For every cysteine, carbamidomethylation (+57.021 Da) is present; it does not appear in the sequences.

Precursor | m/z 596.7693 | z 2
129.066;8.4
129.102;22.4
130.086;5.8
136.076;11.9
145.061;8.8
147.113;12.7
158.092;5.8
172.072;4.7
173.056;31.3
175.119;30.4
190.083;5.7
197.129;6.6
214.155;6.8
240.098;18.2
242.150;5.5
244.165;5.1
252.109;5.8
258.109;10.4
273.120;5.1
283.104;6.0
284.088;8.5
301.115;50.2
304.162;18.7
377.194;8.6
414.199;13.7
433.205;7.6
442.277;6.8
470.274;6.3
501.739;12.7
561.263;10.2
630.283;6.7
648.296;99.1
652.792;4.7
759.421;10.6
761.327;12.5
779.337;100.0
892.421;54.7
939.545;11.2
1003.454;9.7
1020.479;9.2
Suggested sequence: (carb)-EQLMSQEER
Match probability: 99%
Alternative assignments: n/a
Chemical formula: C46H77N15O20S | Calculated mass: 1191.5190 Da | Matched intensity: 80% | Backbone bonds with an ion: 8 of 8 | Measured neutral mass: 1191.524 Da
Fragment ions: 175.119 y1; 304.162 y2; 433.205 y3; 561.263 y4; 648.296 y5; 779.337 y6; 892.421 y7; 1020.479 y8; 173.056 b1; 301.115 b2; 414.199 b3; 158.092 y1-NH3; 630.283 y5-H2O; 761.327 y6-H2O; 1003.454 y8-NH3; 501.739 y8-H2O++; 283.104 b2-H2O; 284.088 b2-NH3; 145.061 a1; 273.120 a2; 214.155 int. QL-CO; 240.098 int. QE-H2O; 242.150 int. QL; 258.109 int. QE

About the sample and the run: In terms of species, the sample is from Homo sapiens. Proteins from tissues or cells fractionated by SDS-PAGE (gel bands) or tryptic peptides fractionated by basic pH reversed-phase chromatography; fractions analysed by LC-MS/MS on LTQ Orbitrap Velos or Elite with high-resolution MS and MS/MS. Recorded for this sample: clinical group: histologically normal; time: adult; material: CD4+ T cells; extract: basic reversed-phase peptide fractionation; method: basic reversed-phase fractionation, LTQ Orbitrap Elite; fraction: 04. The protease here was trypsin. Peptide fragmentation: HCD.